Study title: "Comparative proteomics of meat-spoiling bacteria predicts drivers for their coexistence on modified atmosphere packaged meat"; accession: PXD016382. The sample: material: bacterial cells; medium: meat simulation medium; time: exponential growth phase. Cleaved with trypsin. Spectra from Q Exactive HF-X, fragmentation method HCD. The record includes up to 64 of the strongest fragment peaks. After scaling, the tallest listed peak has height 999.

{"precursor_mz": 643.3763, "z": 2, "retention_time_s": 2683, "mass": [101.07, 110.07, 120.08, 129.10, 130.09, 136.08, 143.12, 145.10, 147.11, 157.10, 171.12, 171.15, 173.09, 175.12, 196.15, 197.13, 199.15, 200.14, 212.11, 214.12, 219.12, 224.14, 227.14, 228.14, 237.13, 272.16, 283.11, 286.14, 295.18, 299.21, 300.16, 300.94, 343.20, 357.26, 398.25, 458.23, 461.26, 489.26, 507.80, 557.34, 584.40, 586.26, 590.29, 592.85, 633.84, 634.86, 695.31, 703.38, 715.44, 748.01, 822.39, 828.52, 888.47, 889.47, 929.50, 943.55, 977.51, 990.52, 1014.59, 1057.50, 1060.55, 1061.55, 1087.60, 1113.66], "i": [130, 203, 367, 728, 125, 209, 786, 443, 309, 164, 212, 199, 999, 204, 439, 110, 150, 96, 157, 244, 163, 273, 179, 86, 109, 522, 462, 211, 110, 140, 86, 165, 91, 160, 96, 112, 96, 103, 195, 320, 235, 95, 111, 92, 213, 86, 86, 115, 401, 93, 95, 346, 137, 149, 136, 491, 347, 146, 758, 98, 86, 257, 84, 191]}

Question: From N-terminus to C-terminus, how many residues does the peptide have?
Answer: Number of residues: 12.

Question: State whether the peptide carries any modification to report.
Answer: No reportable modification.

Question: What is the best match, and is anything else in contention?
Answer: TAVADLMARPLK
Estimated confidence: 99%

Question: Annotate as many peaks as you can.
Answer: b2 (173.09), AV-CO internal (143.12), y9 (1014.59), y1-H2O (129.10), b3 (272.16), y8 (943.55), a2 (145.10), y6 (715.44), y7 (828.52), y10++ (557.34), y1 (147.11), y5 (584.40), AV internal (171.12), VAD internal (286.14), y9++ (507.80), y10 (1113.66), y3 (357.26), b9 (929.50), y1-NH3 (130.09), b5 (458.23), y11++ (592.85), b4 (343.20), ADL internal (300.16), prec-NH3++ (634.86)